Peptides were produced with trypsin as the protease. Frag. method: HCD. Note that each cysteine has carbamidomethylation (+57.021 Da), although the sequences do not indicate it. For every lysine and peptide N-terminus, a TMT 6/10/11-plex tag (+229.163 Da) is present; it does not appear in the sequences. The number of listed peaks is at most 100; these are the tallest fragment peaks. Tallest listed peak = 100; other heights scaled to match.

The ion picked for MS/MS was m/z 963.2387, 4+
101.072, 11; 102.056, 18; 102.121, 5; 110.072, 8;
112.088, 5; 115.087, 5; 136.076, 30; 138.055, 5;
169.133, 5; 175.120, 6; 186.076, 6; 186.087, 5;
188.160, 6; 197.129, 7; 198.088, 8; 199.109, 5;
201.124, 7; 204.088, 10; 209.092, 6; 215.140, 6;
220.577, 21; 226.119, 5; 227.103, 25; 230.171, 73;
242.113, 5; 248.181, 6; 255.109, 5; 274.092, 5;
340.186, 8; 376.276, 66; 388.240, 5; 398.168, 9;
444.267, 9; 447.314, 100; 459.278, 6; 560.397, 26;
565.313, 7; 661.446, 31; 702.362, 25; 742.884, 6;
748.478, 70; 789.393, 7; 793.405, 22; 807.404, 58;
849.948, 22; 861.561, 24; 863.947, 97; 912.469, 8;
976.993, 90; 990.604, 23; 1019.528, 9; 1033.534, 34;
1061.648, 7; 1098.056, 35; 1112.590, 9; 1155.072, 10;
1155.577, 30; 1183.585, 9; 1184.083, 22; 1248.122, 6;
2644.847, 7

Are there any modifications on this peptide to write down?
Yes. What should be reported: phosphorylation on S24.

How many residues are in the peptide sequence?
33 residues long.

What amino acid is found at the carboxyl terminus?
K, lysine.

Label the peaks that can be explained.
101.072	imm(Q)
102.056	imm(E)
112.088	imm(R-NH3)
186.087	int. GQ
197.129	int. TI-H2O
199.109	int. PE-CO
201.124	int. SL
209.092	int. PE-H2O
215.140	int. TI
227.103	int. PE
230.171	cleaved tag
340.186	int. ELP
376.276	y(1)
388.240	b(2)
447.314	y(2)
459.278	b(3)
560.397	y(3)
565.313	b(10)^2+
661.446	y(4)
702.362	b(6)
742.884	b(13)^2+
748.478	y(5)
789.393	b(7)
807.404	b(14)^2+
861.561	y(6)
863.947	b(15)^2+
912.469	b(16)^2+
976.993	b(17)^2+
990.604	y(7)
1033.534	b(18)^2+
1061.648	y(8)
1098.056	b(19)^2+
1112.590	b(10)-NH3
1155.072	b(20)^2+
1183.585	b(21)^2+
1184.083	b(21)^2+ M+1
1248.122	y(21)^2+

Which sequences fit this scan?
TGAAGDSLARPEEELPEIENGQGS(ph)AAEISTIAK
Chance of being right: 0.99

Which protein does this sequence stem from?
Protein phosphatase 1 regulatory subunit 29 (Elfn2, Q68FM6), residues 507 to 539.

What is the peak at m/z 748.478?
m/z 748.478 is labelled y(5), which refers to the last 5 residues (STIAK), charge 1+.

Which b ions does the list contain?
b2, b3, b6, b7, b10, b13, b14, b15, b16, b17, b18, b19, b20 and b21.

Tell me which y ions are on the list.
y1, y2, y3, y4, y5, y6, y7, y8 and y21.